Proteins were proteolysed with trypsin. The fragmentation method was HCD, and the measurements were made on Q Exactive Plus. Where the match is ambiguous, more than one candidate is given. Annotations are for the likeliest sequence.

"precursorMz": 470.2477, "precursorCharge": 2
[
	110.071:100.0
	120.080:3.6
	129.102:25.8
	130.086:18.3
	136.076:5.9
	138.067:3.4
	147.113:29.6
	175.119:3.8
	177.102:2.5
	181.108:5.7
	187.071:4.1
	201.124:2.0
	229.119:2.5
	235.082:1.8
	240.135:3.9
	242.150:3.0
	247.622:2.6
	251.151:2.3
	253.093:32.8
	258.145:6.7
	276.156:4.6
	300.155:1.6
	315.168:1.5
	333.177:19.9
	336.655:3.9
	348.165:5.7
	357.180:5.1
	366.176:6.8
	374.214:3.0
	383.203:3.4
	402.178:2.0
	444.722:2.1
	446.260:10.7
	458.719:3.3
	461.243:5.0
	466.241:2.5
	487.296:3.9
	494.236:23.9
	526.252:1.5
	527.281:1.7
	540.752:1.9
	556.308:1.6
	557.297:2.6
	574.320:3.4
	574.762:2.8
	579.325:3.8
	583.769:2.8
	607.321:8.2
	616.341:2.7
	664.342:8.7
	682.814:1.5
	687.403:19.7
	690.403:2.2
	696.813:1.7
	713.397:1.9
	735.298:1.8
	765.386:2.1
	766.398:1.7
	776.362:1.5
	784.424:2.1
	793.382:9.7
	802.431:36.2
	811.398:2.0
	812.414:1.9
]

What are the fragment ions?
147.113 is y1, 276.156 is y2, 333.177 is y3, 446.260 is y4, 574.320 is y5, 687.403 is y6, 802.431 is y7, 253.093 is b2, 366.176 is b3, 494.236 is b4, 247.622 is b4++, 607.321 is b5, 664.342 is b6, 793.382 is b7, 129.102 is y1-H2O, 130.086 is y1-NH3, 258.145 is y2-H2O, 315.168 is y3-H2O, 556.308 is y5-H2O, 557.297 is y5-NH3, 784.424 is y7-H2O, 235.082 is b2-H2O, 348.165 is b3-H2O, 776.362 is b7-NH3, 466.241 is a4, 579.325 is a5, 765.386 is a7, 461.243 is prec-H2O++, 187.071 is int(GE), 201.124 is int(DL-CO), 229.119 is int(DL), 242.150 is int(LQ), 300.155 is int(IGE), 357.180 is int(DLQ), 110.071 is immonium H

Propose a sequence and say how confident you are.
HDLQIGEK
P(correct): 99%

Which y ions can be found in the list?
y1, y2, y3, y4, y5, y6 and y7.

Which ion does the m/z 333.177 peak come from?
At m/z 333.177: y3, corresponding to the last 3 residues (GEK), charge 1+.

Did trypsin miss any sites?
Zero.

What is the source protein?
RNA-binding protein 25 (RBM25, P49756), residues 148 to 155.